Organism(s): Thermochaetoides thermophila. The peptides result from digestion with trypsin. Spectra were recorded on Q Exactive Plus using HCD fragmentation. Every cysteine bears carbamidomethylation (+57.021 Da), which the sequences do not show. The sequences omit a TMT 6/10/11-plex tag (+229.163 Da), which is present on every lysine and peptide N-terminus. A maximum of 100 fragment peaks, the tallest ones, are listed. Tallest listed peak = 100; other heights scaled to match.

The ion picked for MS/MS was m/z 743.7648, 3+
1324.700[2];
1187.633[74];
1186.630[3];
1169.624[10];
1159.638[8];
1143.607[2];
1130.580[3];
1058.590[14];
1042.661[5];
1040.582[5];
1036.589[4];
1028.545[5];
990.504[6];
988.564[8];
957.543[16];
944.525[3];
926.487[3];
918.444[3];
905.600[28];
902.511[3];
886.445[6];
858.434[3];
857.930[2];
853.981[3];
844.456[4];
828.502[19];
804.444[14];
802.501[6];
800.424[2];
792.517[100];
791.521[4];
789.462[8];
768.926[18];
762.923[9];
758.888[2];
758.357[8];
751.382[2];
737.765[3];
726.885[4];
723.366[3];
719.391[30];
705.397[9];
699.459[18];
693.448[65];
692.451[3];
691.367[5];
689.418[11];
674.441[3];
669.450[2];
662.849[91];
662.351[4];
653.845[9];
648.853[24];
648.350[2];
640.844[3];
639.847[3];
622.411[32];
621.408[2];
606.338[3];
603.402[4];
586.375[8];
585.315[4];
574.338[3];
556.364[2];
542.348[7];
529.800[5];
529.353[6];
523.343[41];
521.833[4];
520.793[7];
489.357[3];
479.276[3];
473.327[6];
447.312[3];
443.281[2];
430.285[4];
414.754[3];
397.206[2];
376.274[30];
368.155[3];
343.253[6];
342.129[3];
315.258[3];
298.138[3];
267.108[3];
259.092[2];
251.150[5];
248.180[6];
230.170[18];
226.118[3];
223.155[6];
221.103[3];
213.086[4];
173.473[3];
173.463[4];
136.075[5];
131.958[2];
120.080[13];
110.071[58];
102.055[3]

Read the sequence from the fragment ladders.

Precursor (3+) at m/z 743.7648: neutral mass 2228.273 Da.

With water plus a proton (19.018) as the starting point, the y ladder from the C-terminus reads:
y1 376.274: +357.256 = K(+229.16)
y2 523.343: +147.069 = F
y3 622.411: +99.068 = V
y4 693.448: +71.037 = A
y5 792.517: +99.069 = V
y6 905.600: +113.083 = L/I
y7 1042.661: +137.061 = H
Subtract the last y ion from the whole peptide (MH+): 1186.62 = a gap, left open

The b series is read from the N-terminus and starts from a proton (1.007):
b1 343.253: +342.246 = L/I with the terminal +229.16
b2 430.285: +87.032 = S
b3 529.353: +99.068 = V
b4 586.375: +57.022 = G
b5 699.459: +113.084 = L/I
b6 828.502: +129.043 = E
b7 957.543: +129.041 = E
b8 1058.590: +101.047 = T
b9 1187.633: +129.043 = E
b10 1324.700: +137.067 = H

The peptide that matches is ISVGLEETEHIVAVFK, with a calculated mass of 2228.282 Da. Caveat: nothing in these steps tells L from I.

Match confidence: firm, 99%
Peak identities: 792.517 -> y5, 662.849 -> b10²⁺, 1187.633 -> b9, 693.448 -> y4, 110.071 -> Imm-H, 523.343 -> y2, 622.411 -> y3, 719.391 -> b11²⁺, 376.274 -> y1, 905.600 -> y6, 828.502 -> b6, 230.170 -> whole tag, 768.926 -> b12²⁺, 699.459 -> b5, 957.543 -> b7, 1058.590 -> b8, 804.444 -> b13²⁺, 120.080 -> Imm-F, 1169.624 -> b9-H2O, 653.845 -> b10-H2O²⁺, 1159.638 -> a9, 586.375 -> b4, 343.253 -> b1, 529.353 -> b3, 223.155 -> int HI-CO, 251.150 -> int HI, 1042.661 -> y7, 1040.582 -> b8-H2O, 521.833 -> y7²⁺, 430.285 -> b2, 853.981 -> b14²⁺, 267.108 -> int EH, 368.155 -> int TEH, 102.055 -> Imm-E, 737.765 -> precursor-H2O³⁺, 315.258 -> a1, 1324.700 -> b10, 259.092 -> int EE
Further peaks fit a co-eluting peptide: VNLLEDDLEVVPWENGR (3+), giving 443.281 -> b2, 556.364 -> b3, 669.450 -> b4, 758.357 -> y6, 1028.545 -> b7